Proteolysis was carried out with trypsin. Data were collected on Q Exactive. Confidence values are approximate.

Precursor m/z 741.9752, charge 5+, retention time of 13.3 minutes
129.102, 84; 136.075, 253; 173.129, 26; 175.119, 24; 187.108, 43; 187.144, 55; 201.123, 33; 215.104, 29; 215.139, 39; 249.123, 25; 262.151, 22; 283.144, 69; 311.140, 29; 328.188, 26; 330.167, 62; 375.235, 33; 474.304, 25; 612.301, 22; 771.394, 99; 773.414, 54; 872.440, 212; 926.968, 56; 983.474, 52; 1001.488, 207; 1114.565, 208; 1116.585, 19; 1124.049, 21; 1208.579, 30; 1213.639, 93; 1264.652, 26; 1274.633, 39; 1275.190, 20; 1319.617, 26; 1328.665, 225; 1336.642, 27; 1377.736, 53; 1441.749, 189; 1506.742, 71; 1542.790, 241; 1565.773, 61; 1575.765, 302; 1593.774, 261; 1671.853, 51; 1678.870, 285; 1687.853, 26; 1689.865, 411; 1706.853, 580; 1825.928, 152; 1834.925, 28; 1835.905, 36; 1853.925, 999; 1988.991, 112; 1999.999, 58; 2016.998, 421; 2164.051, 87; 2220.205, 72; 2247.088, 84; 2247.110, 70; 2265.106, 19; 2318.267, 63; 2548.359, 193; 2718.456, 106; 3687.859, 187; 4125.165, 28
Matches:
1. VSDAREHRQEAGLGSLFYFTLDVLETGCHVLSR 99%
Modified residues: none
Mass error: +0.7 ppm
Share of listed intensity explained: 86%
Neutral mass: 3704.840 Da
Stretches of unproven order: V1-S2, D3-E10, A11-G12, L13-G14, G27-H29
Annotation:
* 136.075 = Y immonium
* 173.129 = SL-CO internal
* 175.119 = y1
* 187.108 = b2
* 187.144 = TL-CO internal
* 201.123 = SL internal
* 215.104 = DV internal
* 215.139 = TL internal
* 249.123 = FT internal
* 262.151 = y2
* 283.144 = FY-CO internal
* 311.140 = FY internal
* 328.188 = LDV internal
* 330.167 = TLD internal
* 375.235 = y3
* 474.304 = y4
* 771.394 = y7
* 872.440 = y8
* 926.968 = y16²⁺
* 983.474 = y9-H2O
* 1001.488 = y9
* 1114.565 = y10
* 1124.049 = b20-H2O²⁺
* 1208.579 = b10
* 1213.639 = y11
* 1319.617 = b12-NH3
* 1328.665 = y12
* 1336.642 = b12
* 1441.749 = y13
* 1506.742 = b14
* 1542.790 = y14
* 1565.773 = a15
* 1575.765 = b15-H2O
* 1593.774 = b15
* 1671.853 = y15-H2O
* 1678.870 = a16
* 1689.865 = y15
* 1706.853 = b16
* 1825.928 = a17
* 1834.925 = y16-H2O
* 1835.905 = b17-H2O
* 1853.925 = b17
* 1988.991 = a18
* 1999.999 = y17
* 2016.998 = b18
* 2164.051 = b19
* 2247.088 = b20-H2O
* 2265.106 = b20